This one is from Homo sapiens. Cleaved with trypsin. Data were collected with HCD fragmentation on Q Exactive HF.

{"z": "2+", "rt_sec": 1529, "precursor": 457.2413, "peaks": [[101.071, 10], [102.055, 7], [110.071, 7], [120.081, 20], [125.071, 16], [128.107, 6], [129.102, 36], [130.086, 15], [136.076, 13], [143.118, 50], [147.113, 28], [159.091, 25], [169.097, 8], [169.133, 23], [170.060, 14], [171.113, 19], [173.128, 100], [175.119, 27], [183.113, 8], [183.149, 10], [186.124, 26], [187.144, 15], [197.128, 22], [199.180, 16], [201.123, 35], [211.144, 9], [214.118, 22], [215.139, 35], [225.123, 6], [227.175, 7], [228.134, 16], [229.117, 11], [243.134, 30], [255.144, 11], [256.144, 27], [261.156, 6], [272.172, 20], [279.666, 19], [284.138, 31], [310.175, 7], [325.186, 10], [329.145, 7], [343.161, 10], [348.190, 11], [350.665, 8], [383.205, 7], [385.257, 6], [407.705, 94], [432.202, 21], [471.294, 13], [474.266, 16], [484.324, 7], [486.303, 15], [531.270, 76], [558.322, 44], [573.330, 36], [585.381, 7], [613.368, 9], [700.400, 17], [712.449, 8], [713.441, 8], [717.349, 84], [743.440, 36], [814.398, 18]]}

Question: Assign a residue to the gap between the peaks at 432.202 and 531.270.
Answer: They sit 99.068 apart, and that matches valine (V) (residue mass 99.068).

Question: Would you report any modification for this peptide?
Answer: Yes: carbamidomethylation on C5.

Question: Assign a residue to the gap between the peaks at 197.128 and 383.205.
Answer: Spacing 186.077 -> tryptophan (W), residue mass 186.079.

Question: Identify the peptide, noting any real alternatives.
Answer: {"VPWVC[Carbamidomethyl]PR": 0.99}

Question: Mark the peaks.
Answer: 159.091 W immonium, 169.133 a2, 175.119 y1, 197.128 b2, 255.144 y2-NH3, 272.172 y2, 350.665 y5-NH3²⁺, 383.205 b3, 407.705 y6²⁺, 432.202 y3, 531.270 y4, 717.349 y5, 814.398 y6